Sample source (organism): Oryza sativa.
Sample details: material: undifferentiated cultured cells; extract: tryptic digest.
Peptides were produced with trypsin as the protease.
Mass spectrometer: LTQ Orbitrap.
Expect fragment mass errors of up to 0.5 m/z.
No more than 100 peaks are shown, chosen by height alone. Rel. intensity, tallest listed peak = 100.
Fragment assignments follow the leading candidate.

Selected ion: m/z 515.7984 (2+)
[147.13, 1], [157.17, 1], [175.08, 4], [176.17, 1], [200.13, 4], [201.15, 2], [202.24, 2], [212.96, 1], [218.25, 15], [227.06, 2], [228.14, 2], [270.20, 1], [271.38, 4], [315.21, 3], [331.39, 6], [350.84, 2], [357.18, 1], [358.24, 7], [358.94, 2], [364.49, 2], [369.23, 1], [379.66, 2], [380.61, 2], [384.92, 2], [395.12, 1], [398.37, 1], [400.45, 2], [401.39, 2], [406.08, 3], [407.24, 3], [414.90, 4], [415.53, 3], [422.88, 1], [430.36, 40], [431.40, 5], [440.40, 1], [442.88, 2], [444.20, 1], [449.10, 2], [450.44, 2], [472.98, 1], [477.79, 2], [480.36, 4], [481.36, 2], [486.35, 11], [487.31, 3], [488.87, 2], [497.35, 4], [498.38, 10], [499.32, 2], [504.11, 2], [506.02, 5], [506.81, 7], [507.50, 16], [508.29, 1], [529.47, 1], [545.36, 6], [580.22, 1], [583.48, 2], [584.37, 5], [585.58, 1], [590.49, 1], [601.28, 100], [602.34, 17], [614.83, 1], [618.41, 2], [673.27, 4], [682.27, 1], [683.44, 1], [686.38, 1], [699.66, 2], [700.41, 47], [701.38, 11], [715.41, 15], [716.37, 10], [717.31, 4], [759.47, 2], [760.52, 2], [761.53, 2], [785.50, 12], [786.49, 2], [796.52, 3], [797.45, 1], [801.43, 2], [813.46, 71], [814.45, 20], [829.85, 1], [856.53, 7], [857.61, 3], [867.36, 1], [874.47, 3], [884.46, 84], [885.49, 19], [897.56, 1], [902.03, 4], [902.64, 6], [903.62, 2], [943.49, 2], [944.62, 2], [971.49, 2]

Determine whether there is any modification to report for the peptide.
No modifications to list.

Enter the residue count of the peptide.
It contains 9 residues.

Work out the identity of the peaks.
y2 +AK at 218.25 | y3 +L at 331.39 | y4 +V at 430.36 | y5 +D at 545.36 | y8 +ISE at 874.47 | b4 at 486.35 | b5 +D at 601.28 | b6 +V at 700.41 | b7 +L at 813.46 | b8 +A at 884.46 | y2-H2O at 200.13 | b5-NH3 at 584.37 | b7-NH3 at 796.52 | a7 at 785.50 | precursor-H2O(2+) at 506.81 | y4 isotope at 431.40 | b4 isotope at 487.31 | b5 isotope at 602.34 | b6 isotope at 701.38 | b7-NH3 isotope at 797.45 | b7 isotope at 814.45 | b8 isotope at 885.49

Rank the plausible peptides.
RISEDVLAK
Probability: 0.99

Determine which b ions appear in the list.
b4, b5, b6, b7 and b8.

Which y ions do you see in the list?
y2, y3, y4, y5 and y8.

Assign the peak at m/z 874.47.
The ion y8 gives the peak at m/z 874.47; it corresponds to the last 8 residues (ISEDVLAK), charge 1+.